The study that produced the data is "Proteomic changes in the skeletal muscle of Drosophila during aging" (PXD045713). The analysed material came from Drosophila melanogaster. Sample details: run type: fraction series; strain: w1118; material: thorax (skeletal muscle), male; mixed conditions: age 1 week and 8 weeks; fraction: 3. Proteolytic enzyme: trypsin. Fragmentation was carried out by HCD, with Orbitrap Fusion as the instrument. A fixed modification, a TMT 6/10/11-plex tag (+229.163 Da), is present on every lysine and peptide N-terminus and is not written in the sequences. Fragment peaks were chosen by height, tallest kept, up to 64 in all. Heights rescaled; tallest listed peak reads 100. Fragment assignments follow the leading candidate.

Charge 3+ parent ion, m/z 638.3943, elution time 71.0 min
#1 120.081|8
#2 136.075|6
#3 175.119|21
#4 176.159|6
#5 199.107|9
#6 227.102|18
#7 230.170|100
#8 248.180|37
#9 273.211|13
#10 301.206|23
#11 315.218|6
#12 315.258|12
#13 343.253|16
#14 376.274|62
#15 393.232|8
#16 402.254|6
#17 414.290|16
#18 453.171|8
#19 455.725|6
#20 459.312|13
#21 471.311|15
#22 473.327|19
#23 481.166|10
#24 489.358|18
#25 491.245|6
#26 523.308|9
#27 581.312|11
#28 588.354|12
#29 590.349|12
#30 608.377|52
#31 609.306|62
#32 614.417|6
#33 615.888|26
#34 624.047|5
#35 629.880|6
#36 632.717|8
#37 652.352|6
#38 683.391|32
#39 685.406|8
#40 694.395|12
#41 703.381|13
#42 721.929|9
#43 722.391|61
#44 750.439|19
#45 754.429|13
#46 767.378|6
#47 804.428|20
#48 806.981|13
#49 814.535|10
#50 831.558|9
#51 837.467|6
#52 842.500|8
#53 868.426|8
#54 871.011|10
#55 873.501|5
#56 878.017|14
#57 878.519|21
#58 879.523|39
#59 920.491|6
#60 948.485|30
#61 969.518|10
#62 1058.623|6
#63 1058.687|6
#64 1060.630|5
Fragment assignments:
175.119	y1 +R
831.558	y5
1058.687	y7 +NL
615.888	y9^2+ +AT
721.929	y11^2+ +PD
750.439	y12^2+ +G
806.981	y13^2+ +L
301.206	b1 +A
414.290	b2 +L
471.311	b3 +G
683.391	b5 +PD
754.429	b6 +A
969.518	b8 +TN
614.417	y3-NH3
814.535	y5-NH3
837.467	b7-H2O
273.211	a1
632.717	precursor-NH3^3+
230.170	intact tag
Candidates: {"ALGPDATNLSLVKR": "probable"}
Monoisotopic mass: 1912.1511 Da; Precursor mass error: +5.2 ppm; Explained intensity: 33%; Backbone bonds with an ion: 9 of 13; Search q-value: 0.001; Neutral mass: 1912.161 Da; Order taken from the database: P4-D5, S10-K13